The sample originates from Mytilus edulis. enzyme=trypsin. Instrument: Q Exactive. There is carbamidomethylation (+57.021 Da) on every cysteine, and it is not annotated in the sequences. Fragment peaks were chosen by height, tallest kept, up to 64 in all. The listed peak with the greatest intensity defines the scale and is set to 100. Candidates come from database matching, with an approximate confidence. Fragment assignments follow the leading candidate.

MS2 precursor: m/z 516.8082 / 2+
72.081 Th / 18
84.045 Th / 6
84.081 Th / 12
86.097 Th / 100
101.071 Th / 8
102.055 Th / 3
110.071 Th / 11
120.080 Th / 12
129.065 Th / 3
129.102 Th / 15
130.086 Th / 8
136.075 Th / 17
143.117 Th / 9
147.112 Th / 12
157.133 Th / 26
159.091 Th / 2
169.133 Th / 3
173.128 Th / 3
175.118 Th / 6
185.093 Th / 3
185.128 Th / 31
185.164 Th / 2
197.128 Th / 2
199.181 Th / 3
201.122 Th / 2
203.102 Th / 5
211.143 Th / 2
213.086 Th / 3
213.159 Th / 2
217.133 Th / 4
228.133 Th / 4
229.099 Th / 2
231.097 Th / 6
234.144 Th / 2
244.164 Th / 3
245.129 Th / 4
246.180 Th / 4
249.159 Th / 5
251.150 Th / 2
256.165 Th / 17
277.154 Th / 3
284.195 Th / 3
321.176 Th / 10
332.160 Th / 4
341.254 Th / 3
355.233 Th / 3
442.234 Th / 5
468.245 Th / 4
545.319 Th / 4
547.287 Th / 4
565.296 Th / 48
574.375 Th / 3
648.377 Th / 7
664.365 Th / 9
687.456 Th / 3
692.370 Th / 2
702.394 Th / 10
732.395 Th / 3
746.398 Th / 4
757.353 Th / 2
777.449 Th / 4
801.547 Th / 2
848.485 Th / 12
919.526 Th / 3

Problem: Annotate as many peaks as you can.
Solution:
imm L/I 86.097
y5 565.296
b2 185.128
a2 157.133
imm V 72.081
b3 256.165
y1-H2O 129.102
imm F 120.080
y1 147.112
y8 848.485
imm K-NH3 84.081
y3 321.176
y6 664.365
y1-NH3 130.086
PFS internal 332.160
y7 777.449
y5-H2O 547.287
PF-CO internal 217.133
y4 468.245
PF internal 245.129
y9 919.526
AALV internal 355.233
ALV internal 284.195
VP-CO internal 169.133
VP internal 197.128
LV-CO internal 185.164
LV internal 213.159
y2 234.144

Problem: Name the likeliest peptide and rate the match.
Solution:
  LAALVPFSSK - 99%

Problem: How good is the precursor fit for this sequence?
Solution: The error is +0.3 ppm, given a calculated m/z of 516.8080.

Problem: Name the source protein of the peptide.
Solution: Eukaryotic translation initiation factor 3 subunit A (MEDL_7714, A0A8S3QB53), residues 451 to 460; the same sequence is also encoded elsewhere (other genes: 1).